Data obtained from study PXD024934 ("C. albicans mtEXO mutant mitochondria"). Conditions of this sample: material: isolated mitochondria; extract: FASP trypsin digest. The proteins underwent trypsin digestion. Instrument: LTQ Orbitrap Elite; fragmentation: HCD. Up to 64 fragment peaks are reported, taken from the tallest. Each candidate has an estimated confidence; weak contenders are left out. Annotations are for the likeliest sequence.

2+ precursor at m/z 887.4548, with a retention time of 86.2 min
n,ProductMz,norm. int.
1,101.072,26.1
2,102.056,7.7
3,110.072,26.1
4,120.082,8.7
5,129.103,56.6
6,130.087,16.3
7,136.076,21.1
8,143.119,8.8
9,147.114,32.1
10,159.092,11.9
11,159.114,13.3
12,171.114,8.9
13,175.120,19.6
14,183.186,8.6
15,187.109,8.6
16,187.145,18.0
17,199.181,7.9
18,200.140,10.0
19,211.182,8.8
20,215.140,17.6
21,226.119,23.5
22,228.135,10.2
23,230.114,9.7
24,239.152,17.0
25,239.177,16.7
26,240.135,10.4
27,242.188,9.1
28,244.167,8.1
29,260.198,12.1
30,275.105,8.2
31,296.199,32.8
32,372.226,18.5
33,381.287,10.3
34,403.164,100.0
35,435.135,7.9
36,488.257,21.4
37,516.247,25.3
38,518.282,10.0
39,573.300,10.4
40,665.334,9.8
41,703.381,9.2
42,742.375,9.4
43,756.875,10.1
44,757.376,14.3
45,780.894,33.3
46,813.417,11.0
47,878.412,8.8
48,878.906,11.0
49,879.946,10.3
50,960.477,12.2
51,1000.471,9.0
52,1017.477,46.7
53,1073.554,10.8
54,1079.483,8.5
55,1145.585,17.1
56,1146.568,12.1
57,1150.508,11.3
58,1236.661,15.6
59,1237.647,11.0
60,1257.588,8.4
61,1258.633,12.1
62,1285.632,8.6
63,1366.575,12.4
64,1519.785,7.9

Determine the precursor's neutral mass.
1772.895 Da, the result of (m/z minus 1.00728) times 2.

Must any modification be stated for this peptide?
Yes. Modification entry: cyclisation to pyroglutamate on the N-terminus.

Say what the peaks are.
147.11 y(1), 260.20 y(2), 518.28 y(4), 1017.48 y(9), 1145.59 y(10), 275.11 b(2), 403.16 b(3), 516.25 b(4), 129.10 y(1)-H2O, 130.09 y(1)-NH3, 242.19 y(2)-H2O, 101.07 Q immonium, 102.06 E immonium, 136.08 Y immonium

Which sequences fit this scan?
1) (-17.03)-QYQIIKPDATDEEIK | almost certain